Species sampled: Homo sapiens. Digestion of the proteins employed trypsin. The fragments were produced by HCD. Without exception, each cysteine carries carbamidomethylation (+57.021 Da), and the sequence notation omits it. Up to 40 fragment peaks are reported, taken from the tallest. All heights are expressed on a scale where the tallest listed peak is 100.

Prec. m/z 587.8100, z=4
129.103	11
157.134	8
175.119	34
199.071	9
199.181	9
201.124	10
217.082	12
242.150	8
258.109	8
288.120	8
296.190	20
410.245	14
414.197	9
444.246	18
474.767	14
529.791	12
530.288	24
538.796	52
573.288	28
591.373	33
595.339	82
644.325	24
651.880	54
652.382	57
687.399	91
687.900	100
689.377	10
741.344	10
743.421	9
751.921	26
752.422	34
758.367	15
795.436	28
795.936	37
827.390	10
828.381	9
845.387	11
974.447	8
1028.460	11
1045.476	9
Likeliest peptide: KSDLEANVEALTQEIDFLRR at M+1 (prob. 85%); alternatively anything else (prob. 15%)
Modified residues: none | Elemental formula: C101H167N29O35 | Share of listed intensity explained: 39% | Bonds covered: 9 of 19 | Protein match: Putative keratin-87 protein (KRT87P, A6NCN2) | Residues whose order the peaks leave open: K1-L4, V8-T12, I15-D16, F17-R19
Peak assignments:
- y1, 175.119
- y4, 591.373
- y4²⁺, 296.190
- y6²⁺, 410.245
- y7²⁺, 474.767
- y8²⁺, 538.796
- y13²⁺, 795.436
- b4, 444.246
- b5, 573.288
- b6, 644.325
- b7, 758.367
- y5-NH3, 689.377
- y8-H2O²⁺, 529.791
- y8-NH3²⁺, 530.288
- b7-NH3, 741.344
- int(EANV), 414.197
- y13²⁺ 13C, 795.936